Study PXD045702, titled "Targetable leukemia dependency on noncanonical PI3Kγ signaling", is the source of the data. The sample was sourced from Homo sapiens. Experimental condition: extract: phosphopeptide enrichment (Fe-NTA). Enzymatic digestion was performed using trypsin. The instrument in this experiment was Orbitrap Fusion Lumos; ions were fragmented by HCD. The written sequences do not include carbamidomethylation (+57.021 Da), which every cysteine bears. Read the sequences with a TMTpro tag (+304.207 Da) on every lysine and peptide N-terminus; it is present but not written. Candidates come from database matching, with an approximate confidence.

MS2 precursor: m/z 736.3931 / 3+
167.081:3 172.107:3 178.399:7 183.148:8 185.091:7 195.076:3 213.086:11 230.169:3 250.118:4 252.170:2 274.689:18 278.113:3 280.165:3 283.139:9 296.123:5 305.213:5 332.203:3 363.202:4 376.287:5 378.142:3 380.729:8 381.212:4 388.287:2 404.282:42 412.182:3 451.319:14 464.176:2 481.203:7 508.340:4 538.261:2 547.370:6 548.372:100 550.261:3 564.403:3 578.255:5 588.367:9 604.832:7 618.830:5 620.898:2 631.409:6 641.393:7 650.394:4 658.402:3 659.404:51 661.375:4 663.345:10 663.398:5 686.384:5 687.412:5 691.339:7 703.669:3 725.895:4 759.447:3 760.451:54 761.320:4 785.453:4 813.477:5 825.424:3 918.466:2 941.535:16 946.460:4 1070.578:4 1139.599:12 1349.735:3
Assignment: VPSAPGQES[Phospho]PIPDPK, 0.99
PTMs: phosphorylation on S9
Error: +1.9 ppm
Intensity explained: 73%
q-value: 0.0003
Source protein: Microtubule-associated protein 1A (MAP1A, P78559)
Measured neutral mass: 2206.157 Da
Residues the ladder does not order: P2-S3, P5-G6, S9-I11
Annotation:
m/z 167.081: int PS-H2O
m/z 185.091: int PS
m/z 213.086: int PD
m/z 274.689: y2++
m/z 283.139: int PGQ
m/z 305.213: tag ion
m/z 332.203: y3++
m/z 376.287: a1
m/z 378.142: int S[Phospho]PI
m/z 380.729: y4++
m/z 404.282: b1
m/z 412.182: int PGQE
m/z 451.319: y1
m/z 538.261: int PSAPGQ
m/z 548.372: y2
m/z 588.367: b3
m/z 631.409: a4
m/z 641.393: b4-H2O
m/z 659.404: b4
m/z 663.398: y3
m/z 725.895: y11-H3PO4++
m/z 760.451: y4
m/z 813.477: b6
m/z 941.535: b7
m/z 1070.578: b8
m/z 1139.599: b9-H3PO4
m/z 1349.735: b11-H3PO4